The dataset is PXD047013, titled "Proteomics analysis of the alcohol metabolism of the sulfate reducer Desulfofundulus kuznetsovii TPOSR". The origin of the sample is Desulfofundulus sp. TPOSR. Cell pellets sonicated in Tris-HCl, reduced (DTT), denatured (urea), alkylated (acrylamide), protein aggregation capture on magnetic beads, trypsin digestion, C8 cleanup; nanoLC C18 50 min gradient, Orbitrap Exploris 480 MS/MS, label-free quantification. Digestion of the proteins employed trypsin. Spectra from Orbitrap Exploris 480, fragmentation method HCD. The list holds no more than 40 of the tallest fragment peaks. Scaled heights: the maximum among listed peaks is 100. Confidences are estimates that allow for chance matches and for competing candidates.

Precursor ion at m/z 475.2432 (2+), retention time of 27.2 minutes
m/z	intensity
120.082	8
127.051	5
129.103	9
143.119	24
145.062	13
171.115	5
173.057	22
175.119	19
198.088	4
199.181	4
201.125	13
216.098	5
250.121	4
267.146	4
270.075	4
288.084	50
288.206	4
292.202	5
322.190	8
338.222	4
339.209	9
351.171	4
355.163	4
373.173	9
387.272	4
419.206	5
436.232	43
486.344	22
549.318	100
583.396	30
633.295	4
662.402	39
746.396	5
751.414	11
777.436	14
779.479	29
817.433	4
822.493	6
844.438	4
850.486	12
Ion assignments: y1 (175.119), y2 (322.190), y3 (436.232), y4 (549.318), y5 (662.402), y6 (777.436), b2 (173.057), b3 (288.084), y3-NH3 (419.206), b3-H2O (270.075), a2 (145.062), imm. F (120.082)
Assignment: DGDIINFR [99%]
Chemical formula: C41H64N12O14 | Monoisotopic mass: 948.4665 Da | Bond coverage: 6 of 7 | Residues the ladder does not order: D1-G2